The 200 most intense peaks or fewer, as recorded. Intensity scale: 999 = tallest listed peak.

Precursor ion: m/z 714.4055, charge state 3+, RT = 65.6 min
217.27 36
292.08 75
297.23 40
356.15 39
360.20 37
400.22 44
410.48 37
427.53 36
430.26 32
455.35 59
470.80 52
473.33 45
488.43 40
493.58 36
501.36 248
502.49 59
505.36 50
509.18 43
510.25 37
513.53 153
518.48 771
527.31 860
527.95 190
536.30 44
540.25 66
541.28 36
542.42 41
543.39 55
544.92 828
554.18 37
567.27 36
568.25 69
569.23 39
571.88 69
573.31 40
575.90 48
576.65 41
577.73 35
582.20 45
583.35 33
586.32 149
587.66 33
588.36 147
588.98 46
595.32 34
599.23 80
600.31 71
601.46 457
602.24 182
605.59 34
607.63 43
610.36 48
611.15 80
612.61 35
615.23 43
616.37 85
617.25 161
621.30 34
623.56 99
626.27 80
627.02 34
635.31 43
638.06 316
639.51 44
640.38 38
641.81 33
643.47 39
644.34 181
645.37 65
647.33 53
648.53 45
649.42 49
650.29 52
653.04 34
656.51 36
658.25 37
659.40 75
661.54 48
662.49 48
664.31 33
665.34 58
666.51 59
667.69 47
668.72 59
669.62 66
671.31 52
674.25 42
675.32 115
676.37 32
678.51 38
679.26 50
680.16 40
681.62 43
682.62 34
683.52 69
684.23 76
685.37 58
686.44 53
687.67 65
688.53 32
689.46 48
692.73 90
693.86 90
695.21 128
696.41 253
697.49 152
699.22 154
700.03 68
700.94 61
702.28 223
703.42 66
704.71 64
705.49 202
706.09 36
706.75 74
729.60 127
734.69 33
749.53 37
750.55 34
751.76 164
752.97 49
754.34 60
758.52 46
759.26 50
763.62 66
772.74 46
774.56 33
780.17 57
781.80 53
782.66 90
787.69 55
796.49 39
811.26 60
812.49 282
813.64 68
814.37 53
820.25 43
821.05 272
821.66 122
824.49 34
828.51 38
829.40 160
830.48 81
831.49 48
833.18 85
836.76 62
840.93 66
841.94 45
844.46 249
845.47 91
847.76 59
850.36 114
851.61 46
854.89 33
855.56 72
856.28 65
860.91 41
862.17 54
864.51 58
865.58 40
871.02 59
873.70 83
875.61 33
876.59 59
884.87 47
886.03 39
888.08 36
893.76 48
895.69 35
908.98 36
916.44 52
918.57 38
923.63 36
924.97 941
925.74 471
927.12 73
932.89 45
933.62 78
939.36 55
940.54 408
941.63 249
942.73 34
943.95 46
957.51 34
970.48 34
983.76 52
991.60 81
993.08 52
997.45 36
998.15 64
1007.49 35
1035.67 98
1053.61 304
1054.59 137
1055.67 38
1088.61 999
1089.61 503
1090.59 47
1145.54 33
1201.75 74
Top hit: SADRITPAKLPFDLDAGLLK (confident)
Mass error: +2.6 ppm
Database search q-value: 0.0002
Observed mass: 2140.195 Da
Order not fixed by the main ion series: S1-D3, R4-I5, P7-A8, A16-K20
Fragment assignments:
ion	m/z
y5	501.36
y5 M+1	502.49
b10-H2O^2+	518.48
b10^2+	527.31
b5	543.39
y10^2+	544.92
y11^2+	601.46
y6	616.37
y17^3+	623.56
b6-H2O	626.27
b6	644.34
b6 M+1	645.37
y7	729.60
b8	812.49
b8 M+1	813.64
b15^2+	821.05
y8	844.46
y8 M+1	845.47
b9	940.54
y9	991.60
b10	1053.61
b10 M+1	1054.59
y10	1088.61
y10 M+1	1089.61
y11	1201.75

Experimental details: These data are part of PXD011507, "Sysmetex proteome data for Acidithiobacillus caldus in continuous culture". The sample analysed here came from Acidithiobacillus caldus. Recorded for this sample: strain: DSM 8584; genome: GCF_000175575.2; setting: axenic continuous culture, 38 °C; medium: Mackintosh basal salt medium with 5 mM potassium tetrathionate, pH 2.0. Peptides were generated by digestion with trypsin. The fragmentation method was CID, and the measurements were made on LTQ Orbitrap Elite. Fragment tolerance: 0.5 m/z.